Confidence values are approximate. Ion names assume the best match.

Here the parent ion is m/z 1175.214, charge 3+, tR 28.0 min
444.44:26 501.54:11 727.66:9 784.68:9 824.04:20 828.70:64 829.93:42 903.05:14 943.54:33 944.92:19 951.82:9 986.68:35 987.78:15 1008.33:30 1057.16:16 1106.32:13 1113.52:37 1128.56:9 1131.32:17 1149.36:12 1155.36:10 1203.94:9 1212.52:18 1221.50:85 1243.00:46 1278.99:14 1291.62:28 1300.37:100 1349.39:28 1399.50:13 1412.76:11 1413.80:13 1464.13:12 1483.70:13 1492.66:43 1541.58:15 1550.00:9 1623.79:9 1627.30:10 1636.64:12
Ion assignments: y6 727.66, y7 828.70, y8 943.54, y13 1492.66, b2 444.44, b25++ 1399.50, b21-H3PO4++ 1149.36, y4 or b3 501.54, y18-H2O++ or b8-H2O 986.68
Best candidate: [TMT6plex]-VDGETASDSESRAESAPLPVS[Phospho]ADDTPEVLNR 0.65; or [TMT6plex]-VDGETASDSESRAES[Phospho]APLPVSADDTPEVLNR 0.10

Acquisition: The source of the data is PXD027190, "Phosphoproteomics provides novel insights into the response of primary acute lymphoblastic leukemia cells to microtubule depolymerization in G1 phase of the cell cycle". The sample material stems from Homo sapiens. Sample conditions: strain: ALL-5 primary acute lymphoblastic leukemia cells; material: cells (G1 phase, elutriated); health: acute lymphoblastic leukemia; medium: Iscove's Modified Dulbecco's Medium with supplements; extract: phosphopeptide enriched (TiO2 and Fe-NTA). Proteins were cut into peptides with trypsin. Mass spectrometer used: Orbitrap Fusion Lumos. Fragment m/z values are accurate only to about 0.5.